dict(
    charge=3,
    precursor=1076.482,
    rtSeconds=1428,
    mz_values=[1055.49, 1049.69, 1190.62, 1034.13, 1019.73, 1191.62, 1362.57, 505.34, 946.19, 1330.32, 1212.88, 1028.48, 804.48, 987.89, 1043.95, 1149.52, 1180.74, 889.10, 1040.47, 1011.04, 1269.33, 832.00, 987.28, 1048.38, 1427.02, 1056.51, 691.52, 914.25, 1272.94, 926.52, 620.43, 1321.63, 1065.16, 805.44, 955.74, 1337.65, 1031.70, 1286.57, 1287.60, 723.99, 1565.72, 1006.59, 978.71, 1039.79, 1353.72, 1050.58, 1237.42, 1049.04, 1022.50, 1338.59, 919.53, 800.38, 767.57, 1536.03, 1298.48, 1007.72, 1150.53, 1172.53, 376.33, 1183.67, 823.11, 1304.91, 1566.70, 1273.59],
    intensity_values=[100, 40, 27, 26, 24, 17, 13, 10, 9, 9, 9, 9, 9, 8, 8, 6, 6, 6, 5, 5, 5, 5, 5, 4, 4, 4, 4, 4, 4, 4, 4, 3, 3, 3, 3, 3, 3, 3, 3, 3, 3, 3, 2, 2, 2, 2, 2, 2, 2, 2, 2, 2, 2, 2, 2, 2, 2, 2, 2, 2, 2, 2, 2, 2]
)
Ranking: {"[+229.1629]-QM[+15.9949]NENSVTHC[+57.0215]SENNM[+15.9949]PSSDLADEK[+229.1629]": "near certain, 99%"}
Modified residues: a TMT 6/10/11-plex tag on the N-terminus, oxidation on M2, carbamidomethylation on C10, oxidation on M15 and a TMT 6/10/11-plex tag on K24; Molecular formula: C122[13C]8H209N35[15N]2O52S3; Matched intensity: 36%; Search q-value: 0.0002; Organism: Homo sapiens; Stretches of unproven order: Q1-N5, S6-V7, S11-E12, P16-S17
Peak assignments: y1 +K[+229.1629] at 376.33 | y2 +E at 505.34 | y3 +D at 620.43 | y4 +A at 691.52 | y5 +L at 804.48 | y6 +D at 919.53 | y7 +S at 1006.59 | y9 +PS at 1190.62 | y10 +M[+15.9949] at 1337.65 | y12 +NN at 1565.72 | y19^2+ at 1183.67 | b7 at 1048.38 | b8 +T at 1149.52 | b9 +H at 1286.57 | b10^2+ +C[+57.0215] at 723.99 | b12^2+ +SE at 832.00 | b13^2+ +N at 889.10 | b14^2+ +N at 946.19 | b15^2+ +M[+15.9949] at 1019.73 | b19^2+ at 1212.88 | y9-H2O at 1172.53 | y5 13C at 805.44 | y7 13C at 1007.72 | b8 13C at 1150.53 | y9 13C at 1191.62 | b9 13C at 1287.60 | y10 13C at 1338.59 | y12 13C at 1566.70

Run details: The sample was sourced from Homo sapiens. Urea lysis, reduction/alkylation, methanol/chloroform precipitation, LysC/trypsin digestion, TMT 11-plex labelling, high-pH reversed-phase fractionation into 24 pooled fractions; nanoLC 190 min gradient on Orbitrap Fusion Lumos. Conditions of this sample: run type: fraction series; strain: Jurkat; material: cells; health: T-cell acute lymphoblastic leukemia cell line; time: 4 hours; tmt channels: vehicle (DMSO) x3, ALV1 1 µM, ALV2 1 µM; fraction: 4. The proteins were cleaved with trypsin. Which instrument and fragmentation? Orbitrap Fusion Lumos and CID. MS2 resolution: low (0.5 m/z tolerance).